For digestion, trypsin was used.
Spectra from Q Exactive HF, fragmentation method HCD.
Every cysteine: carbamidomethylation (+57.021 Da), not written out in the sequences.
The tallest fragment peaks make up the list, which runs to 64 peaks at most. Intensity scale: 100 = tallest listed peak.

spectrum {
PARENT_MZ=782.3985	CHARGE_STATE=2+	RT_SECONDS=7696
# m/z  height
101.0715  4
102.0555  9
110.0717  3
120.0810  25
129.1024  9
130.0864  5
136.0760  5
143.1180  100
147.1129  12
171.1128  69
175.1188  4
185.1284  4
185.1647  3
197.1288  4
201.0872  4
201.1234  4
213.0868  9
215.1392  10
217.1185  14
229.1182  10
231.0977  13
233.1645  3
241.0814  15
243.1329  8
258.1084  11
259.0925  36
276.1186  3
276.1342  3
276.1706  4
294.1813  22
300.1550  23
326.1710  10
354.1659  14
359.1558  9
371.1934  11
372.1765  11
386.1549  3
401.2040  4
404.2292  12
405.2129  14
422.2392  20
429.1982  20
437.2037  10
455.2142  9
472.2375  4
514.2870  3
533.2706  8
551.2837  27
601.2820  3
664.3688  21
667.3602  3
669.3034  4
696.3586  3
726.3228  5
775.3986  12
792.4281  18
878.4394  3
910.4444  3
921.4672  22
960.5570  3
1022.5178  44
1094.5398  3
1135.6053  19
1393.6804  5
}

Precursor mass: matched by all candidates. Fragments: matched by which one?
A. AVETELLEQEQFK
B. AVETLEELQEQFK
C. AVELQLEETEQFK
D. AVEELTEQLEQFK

Option D. Matched b and y ions: 9 for A, 11 for B, 7 for C and 13 for D.

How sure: almost certain
Ions assigned: imm. Q at 101.0715, imm. E at 102.0555, imm. F at 120.0810, y1-H2O at 129.1024, y1-NH3 at 130.0864, a2 at 143.1180, y1 at 147.1129, b2 at 171.1128, internal LT-H2O at 197.1288, internal VE-CO at 201.1234, internal TE-H2O at 213.0868, internal LT at 215.1392, internal VE at 229.1182, internal TE at 231.0977, internal EE-H2O at 241.0814, internal EL at 243.1329, internal EQ at 258.1084, internal EE at 259.0925, internal QF at 276.1342, y2-H2O at 276.1706, y2 at 294.1813, b3 at 300.1550, internal EEL-H2O at 354.1659, internal TEQ at 359.1558, internal EQL at 371.1934, internal EEL at 372.1765, a4 at 401.2040, y3-H2O at 404.2292, y3-NH3 at 405.2129, y3 at 422.2392, b4 at 429.1982, internal LTEQ at 472.2375, y4-H2O at 533.2706, y4 at 551.2837, y5 at 664.3688, y6-NH3 at 775.3986, y6 at 792.4281, y7 at 921.4672, y8 at 1022.5178, y9 at 1135.6053, y11 at 1393.6804